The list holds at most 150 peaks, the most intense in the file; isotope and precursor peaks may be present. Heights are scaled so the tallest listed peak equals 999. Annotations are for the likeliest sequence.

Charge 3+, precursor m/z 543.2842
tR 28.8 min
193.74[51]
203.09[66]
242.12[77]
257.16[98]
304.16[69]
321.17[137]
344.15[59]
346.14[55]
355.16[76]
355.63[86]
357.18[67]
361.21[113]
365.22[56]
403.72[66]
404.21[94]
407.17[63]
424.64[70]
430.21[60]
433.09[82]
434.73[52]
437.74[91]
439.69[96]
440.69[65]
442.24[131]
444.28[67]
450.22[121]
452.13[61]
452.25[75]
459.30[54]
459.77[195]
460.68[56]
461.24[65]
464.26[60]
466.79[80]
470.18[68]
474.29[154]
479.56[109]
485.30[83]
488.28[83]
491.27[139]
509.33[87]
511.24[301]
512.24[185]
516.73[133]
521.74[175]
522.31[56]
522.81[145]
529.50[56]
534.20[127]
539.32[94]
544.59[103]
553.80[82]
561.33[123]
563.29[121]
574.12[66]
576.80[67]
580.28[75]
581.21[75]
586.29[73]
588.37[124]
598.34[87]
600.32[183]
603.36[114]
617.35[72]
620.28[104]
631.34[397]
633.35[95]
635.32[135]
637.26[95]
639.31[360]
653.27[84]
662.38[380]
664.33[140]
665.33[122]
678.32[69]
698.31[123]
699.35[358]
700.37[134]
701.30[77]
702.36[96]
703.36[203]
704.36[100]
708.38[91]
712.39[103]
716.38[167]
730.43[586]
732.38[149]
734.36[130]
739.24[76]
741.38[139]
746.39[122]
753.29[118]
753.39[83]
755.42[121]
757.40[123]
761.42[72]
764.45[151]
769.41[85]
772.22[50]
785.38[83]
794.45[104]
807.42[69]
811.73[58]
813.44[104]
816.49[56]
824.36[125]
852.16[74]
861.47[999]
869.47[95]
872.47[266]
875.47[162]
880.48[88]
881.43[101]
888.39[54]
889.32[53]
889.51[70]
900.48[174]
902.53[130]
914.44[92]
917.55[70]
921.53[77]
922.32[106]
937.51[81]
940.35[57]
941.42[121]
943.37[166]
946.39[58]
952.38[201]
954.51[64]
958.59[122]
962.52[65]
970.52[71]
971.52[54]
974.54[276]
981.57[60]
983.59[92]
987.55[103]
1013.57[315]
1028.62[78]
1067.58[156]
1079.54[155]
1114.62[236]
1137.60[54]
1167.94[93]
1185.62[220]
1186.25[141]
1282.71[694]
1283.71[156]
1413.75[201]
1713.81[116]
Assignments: 321.17 y3 +SSK, 450.22 y4 +E, 700.37 y6 +HL, 813.44 y7 +I, 900.48 y8 +S, 1013.57 y9 +L, 1114.62 y10 +T, 1282.71 y12 +PA, 1413.75 y13 +M, 741.38 b14^2, 633.35 y12-17^2, 732.38 b14-18^2, 1283.71 y12 M+1
Putative IDs:
1. VDMPATLSIHLESSK (99%)
PTMs: none
Theoretical neutral mass: 1626.8287 Da
Precursor mass error: +1.3 ppm
Bonds covered: 10 of 14
Residues the ladder does not order: V1-D2, P4-A5, H10-L11

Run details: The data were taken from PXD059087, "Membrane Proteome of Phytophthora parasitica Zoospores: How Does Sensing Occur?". The biological material was derived from Phytophthora nicotianae. Sample details: material: zoospore flagella membrane fraction; time: zoospore stage; medium: V8 liquid medium, then 2% water agar for 7 days, zoospores released in water; extract: membrane-enriched (Mem-PER), SDS-PAGE gel band in-gel tryptic digest. Proteins were cut into peptides with trypsin. Mass spectrometer used: timsTOF Pro.